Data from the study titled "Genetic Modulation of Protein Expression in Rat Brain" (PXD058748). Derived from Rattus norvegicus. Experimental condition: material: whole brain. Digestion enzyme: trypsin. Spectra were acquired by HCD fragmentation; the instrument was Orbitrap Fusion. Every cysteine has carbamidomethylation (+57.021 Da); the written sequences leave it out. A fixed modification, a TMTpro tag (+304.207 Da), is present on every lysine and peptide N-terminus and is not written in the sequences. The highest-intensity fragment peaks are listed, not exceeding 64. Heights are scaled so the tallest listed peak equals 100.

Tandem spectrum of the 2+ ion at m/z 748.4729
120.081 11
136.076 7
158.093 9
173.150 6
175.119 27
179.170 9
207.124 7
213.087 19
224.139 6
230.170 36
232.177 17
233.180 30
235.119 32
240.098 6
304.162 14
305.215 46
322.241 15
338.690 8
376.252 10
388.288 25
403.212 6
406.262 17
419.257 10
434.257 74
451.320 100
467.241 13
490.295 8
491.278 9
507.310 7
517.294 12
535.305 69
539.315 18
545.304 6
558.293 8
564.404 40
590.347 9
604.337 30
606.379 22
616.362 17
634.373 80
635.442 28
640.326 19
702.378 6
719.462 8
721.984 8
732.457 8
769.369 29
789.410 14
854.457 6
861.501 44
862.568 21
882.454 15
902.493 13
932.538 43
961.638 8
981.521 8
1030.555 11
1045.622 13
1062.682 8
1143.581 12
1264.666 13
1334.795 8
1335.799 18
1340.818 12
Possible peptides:
* ETVINALK: very likely
* ETVLNALK: long shot
Leucine and isoleucine cannot be told apart here.
Modified residues: only the fixed ones; Calculated mass: 1494.9267 Da; Share of listed intensity explained: 52%; Stretches of unproven order: I4-N5
Interpreted peaks for the first candidate: 451.320 -> y1, 634.373 -> b3, 434.257 -> b1, 535.305 -> b2, 305.215 -> intact tag, 861.501 -> b5, 932.538 -> b6, 564.404 -> y2, 635.442 -> y3, 606.379 -> a3, 862.568 -> y5, 616.362 -> b3-18, 406.262 -> a1, 1045.622 -> b7, 517.294 -> b2-18, 961.638 -> y6, 732.457 -> y4-17, 1062.682 -> y7, 507.310 -> a2